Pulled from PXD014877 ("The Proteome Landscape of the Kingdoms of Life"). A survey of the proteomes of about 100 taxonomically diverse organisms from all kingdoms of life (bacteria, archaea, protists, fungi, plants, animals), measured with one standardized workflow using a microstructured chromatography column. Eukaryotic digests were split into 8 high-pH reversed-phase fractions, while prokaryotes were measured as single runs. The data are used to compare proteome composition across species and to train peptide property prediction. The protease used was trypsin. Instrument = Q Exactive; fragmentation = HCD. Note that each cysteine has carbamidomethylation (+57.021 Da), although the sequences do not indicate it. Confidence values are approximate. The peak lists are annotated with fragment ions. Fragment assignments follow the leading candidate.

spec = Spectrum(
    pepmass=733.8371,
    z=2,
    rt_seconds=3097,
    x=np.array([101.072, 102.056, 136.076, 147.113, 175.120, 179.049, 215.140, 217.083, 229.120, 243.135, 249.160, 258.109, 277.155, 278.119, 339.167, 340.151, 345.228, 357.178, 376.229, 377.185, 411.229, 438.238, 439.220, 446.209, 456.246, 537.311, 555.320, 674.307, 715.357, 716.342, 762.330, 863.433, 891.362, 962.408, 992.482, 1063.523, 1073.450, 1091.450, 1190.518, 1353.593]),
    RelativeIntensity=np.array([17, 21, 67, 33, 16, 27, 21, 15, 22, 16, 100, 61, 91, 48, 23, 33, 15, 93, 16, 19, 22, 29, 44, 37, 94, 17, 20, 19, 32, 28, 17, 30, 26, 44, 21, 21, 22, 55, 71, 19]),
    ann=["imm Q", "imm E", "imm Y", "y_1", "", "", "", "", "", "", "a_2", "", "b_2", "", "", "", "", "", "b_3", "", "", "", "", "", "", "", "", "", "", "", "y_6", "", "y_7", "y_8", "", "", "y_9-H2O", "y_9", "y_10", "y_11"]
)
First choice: IYVEAEQQEDDK, probability 99%
Elemental formula: C62H95N15O26; Monoisotopic mass: 1465.6573 Da; Backbone bonds with an ion: 7 of 11; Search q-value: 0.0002; Source protein: Aminopeptidase (NPEPPS, A0A8V0ZZ05); Location: 462-473; Protein's organism: Gallus gallus; Observed mass: 1465.660 Da